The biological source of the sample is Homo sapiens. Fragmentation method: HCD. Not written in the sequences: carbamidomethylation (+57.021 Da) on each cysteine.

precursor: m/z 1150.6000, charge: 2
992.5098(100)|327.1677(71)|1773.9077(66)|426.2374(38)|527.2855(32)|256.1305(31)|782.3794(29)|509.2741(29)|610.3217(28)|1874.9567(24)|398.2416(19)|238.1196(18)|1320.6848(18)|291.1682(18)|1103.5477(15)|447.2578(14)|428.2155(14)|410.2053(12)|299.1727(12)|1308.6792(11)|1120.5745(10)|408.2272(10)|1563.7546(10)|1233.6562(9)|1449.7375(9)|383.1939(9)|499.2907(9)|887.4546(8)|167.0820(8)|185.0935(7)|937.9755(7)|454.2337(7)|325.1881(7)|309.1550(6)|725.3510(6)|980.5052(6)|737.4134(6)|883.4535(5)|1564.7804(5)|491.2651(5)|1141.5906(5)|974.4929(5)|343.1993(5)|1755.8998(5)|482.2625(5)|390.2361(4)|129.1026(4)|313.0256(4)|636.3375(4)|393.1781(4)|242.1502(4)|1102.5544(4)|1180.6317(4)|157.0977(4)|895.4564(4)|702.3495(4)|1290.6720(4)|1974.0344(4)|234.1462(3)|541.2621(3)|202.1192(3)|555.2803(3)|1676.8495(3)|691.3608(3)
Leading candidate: PSAAVTPLNESLQPLGDYGVGSK
Match probability: 99%
Alternative assignments: none
Molecular formula: C101H162N26O35 | Monoisotopic mass: 2299.1696 Da | Error: +6.9 ppm | Matched intensity: 91% | Bond coverage: 20 of 22 | Organism: Homo sapiens
Annotation: 129.1026 y1-H2O, 157.0977 a2, 167.0820 b2-H2O, 185.0935 b2, 234.1462 y2, 238.1196 b3-H2O, 242.1502 int LQ, 256.1305 b3, 291.1682 y3, 299.1727 a4, 309.1550 b4-H2O, 325.1881 int PLN, 327.1677 b4, 343.1993 int AAVT, 383.1939 int PLGD, 390.2361 y4, 398.2416 a5, 408.2272 b5-H2O, 426.2374 b5, 447.2578 y5, 454.2337 int PLNE, 499.2907 a6, 509.2741 b6-H2O, 527.2855 b6, 541.2621 int PLNES, 610.3217 y6, 725.3510 y7, 782.3794 y8, 887.4546 y17++, 895.4564 y9, 937.9755 y18++, 974.4929 y10-H2O, 980.5052 b10, 992.5098 y10, 1102.5544 y11-H2O, 1103.5477 y11-NH3, 1120.5745 y11, 1141.5906 prec-H2O++, 1180.6317 b12, 1233.6562 y12, 1290.6720 b13-H2O, 1308.6792 b13, 1320.6848 y13, 1449.7375 y14, 1563.7546 y15, 1676.8495 y16, 1755.8998 y17-H2O, 1773.9077 y17, 1874.9567 y18, 1974.0344 y19